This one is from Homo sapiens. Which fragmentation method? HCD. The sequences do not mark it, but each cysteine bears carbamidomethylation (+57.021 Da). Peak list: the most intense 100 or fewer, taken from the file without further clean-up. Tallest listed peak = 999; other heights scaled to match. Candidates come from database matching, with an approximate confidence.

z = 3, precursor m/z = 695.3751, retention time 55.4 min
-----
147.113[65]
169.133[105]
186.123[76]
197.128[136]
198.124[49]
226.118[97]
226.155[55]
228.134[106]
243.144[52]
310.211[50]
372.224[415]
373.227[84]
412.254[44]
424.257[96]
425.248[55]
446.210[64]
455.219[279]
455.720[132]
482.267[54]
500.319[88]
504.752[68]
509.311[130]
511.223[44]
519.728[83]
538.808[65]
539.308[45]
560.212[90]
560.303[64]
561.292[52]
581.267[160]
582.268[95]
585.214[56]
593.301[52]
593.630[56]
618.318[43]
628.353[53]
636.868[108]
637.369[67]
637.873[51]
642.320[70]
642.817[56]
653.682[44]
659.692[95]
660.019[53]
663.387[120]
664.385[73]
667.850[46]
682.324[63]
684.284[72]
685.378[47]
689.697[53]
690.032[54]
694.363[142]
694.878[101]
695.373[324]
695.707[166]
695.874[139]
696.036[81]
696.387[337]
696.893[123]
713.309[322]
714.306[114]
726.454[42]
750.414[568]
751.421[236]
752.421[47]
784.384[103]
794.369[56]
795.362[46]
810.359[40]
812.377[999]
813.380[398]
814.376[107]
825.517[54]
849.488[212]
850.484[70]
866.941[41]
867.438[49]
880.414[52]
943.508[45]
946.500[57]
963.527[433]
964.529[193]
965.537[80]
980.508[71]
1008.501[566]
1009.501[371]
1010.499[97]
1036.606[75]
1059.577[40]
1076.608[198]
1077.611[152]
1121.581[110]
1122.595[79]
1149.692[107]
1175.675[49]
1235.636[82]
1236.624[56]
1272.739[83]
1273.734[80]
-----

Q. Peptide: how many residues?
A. It contains 19 residues.

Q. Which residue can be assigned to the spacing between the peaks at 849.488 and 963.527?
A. Delta = 114.039; match: asparagine (N) (residue mass 114.043).

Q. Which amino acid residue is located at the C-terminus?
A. It is lysine (K).

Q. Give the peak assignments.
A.
y1 +K 147.11
y3 +PQ 372.22
y4 +K 500.32
y5 +Y 663.39
y6 +S 750.41
y7 +V 849.49
y7++ 425.25
y8 +N 963.53
y8++ 482.27
y9 +L 1076.61
y9++ 538.81
y10 +V 1175.68
y11 +P 1272.74
y11++ 636.87
b2 +KP 226.16
b7 713.31
b8 +V 812.38
b9++ +P 455.22
b10 +V 1008.50
b10++ 504.75
b11 +L 1121.58
b11++ 561.29
b12 +N 1235.64
b12++ 618.32
b13++ +V 667.85
y8-NH3 946.50
y9-NH3 1059.58
y11-NH3++ 628.35
b8-H2O 794.37
b9-H2O++ 446.21
b15-NH3++ 784.38
a10 980.51
prec-NH3+++ 689.70
prec+++ 695.37
internal-VP-CO 169.13
internal-VP 197.13
internal-PQ-CO 198.12
internal-PQ 226.12
internal-LN 228.13
internal-PVL 310.21
internal-PVLN 424.26
internal-PDEGGE 585.21
y3 M+1 373.23
b9++ M+1 455.72
y9++ M+1 539.31
y11++ M+1 637.37
y11++ M+2 637.87
y5 M+1 664.39
prec-NH3+++ M+1 690.03
prec+++ M+1 695.71
prec+++ M+2 696.04
b7 M+1 714.31
y6 M+1 751.42
y6 M+2 752.42
b8 M+1 813.38
b8 M+2 814.38
y7 M+1 850.48
y8 M+1 964.53
y8 M+2 965.54
b10 M+1 1009.50
b10 M+2 1010.50
y9 M+1 1077.61
y11 M+1 1273.73

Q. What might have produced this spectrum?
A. KPDEGGEVPVLNVSYKPQK, confident

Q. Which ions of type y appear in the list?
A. y1, y3, y4, y5, y6, y7, y8, y9, y10 and y11.

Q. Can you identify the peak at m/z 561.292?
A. The peak at m/z 561.292 belongs to b11++, i.e. the first 11 residues (KPDEGGEVPVL), charge 2+.